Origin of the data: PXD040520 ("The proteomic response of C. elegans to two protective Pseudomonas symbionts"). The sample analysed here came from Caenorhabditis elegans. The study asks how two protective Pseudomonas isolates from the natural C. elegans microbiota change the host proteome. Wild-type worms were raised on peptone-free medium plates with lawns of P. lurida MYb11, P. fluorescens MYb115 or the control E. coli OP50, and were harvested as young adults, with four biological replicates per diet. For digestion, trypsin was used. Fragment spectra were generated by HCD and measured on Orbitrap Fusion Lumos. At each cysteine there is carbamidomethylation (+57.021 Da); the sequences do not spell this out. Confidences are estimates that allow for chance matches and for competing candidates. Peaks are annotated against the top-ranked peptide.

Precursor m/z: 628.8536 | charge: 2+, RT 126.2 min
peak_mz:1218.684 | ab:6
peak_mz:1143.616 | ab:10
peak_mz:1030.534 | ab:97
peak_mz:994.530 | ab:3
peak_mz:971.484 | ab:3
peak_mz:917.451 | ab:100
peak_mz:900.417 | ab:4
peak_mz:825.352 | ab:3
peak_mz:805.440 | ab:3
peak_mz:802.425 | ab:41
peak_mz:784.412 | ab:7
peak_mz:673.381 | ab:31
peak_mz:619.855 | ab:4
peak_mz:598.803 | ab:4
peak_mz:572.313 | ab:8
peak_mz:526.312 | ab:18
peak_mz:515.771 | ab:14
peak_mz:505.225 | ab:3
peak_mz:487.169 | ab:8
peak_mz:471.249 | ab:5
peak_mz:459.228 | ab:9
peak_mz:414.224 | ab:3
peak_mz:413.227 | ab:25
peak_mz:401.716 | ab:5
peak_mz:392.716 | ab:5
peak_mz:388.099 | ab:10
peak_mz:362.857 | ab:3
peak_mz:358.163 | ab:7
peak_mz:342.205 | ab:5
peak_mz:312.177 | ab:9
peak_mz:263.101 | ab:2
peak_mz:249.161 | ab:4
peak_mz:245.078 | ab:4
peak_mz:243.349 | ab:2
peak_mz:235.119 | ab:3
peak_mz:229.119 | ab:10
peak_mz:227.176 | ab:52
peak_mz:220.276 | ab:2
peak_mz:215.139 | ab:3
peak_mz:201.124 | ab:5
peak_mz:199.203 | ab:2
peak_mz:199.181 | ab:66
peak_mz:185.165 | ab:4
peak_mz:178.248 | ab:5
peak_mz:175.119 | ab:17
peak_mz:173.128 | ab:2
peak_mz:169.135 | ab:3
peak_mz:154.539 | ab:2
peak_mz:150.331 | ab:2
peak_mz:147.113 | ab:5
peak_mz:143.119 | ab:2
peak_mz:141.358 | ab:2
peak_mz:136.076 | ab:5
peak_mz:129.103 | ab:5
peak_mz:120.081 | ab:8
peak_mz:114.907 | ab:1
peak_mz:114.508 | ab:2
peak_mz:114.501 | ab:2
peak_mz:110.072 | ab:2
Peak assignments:
y1 +R: 175.119
y2 +H: 312.177
y3 +T: 413.227
y4 +I: 526.312
y5 +F: 673.381
y6 +E: 802.425
y6++: 401.716
y7 +D: 917.451
y7++: 459.228
y8 +I: 1030.534
y8++: 515.771
y9 +L: 1143.616
y9++: 572.313
b2 +LL: 227.176
y6-H2O: 784.412
y7-NH3: 900.417
a2: 199.181
prec-H2O++: 619.855
internal ID-CO: 201.124
internal IT: 215.139
internal ID: 229.119
internal DE: 245.078
internal LID: 342.205
internal IDE: 358.163
internal LIDE: 471.249
imm. H: 110.072
imm. F: 120.081
Potential peptides:
  LLIDEFITHR | 0.99
Formula: C58H93N15O16; Precursor mass error: +0.1 ppm; Bond coverage: 9 of 9; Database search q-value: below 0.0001; Protein: Alcohol dehydrogenase class-3 (adh-5, Q17335); Residues: 347-356; Taxon: Caenorhabditis elegans; Observed mass: 1255.693 Da; Stretches of unproven order: none